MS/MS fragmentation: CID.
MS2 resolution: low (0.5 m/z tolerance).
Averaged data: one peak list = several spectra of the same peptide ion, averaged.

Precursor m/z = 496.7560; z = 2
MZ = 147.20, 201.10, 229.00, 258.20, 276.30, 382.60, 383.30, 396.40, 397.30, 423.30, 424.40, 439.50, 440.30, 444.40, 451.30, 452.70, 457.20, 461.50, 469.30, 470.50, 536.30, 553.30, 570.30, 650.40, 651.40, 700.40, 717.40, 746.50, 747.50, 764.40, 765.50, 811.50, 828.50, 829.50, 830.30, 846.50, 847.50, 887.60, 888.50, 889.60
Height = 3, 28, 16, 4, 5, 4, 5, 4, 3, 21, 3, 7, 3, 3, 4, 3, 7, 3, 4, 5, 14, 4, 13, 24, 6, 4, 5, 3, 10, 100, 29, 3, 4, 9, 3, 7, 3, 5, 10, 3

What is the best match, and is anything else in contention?
DLNNLFEK
Conf.: very strong

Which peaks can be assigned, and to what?
147.20 y1 | 201.10 a2 | 229.00 b2 | 258.20 y2-H2O | 276.30 y2 | 423.30 y3 | 424.40 y3 iso1 | 457.20 b4 | 536.30 y4 | 553.30 b5-NH3 | 570.30 b5 | 650.40 y5 | 651.40 y5 iso1 | 700.40 b6-NH3 | 717.40 b6 | 746.50 y6-H2O | 764.40 y6 | 765.50 y6 iso1 | 828.50 b7-H2O | 829.50 b7-NH3 | 846.50 b7 | 847.50 b7 iso1

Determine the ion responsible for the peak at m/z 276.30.
The annotation at m/z 276.30 is y2, which stands for the last 2 residues (EK), charge 1+.

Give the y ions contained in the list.
y1, y2, y3, y4, y5 and y6.

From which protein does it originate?
DnaJ-related protein spj1 (spj1, O94625), residues 366 to 373.

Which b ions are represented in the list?
b2, b4, b5, b6 and b7.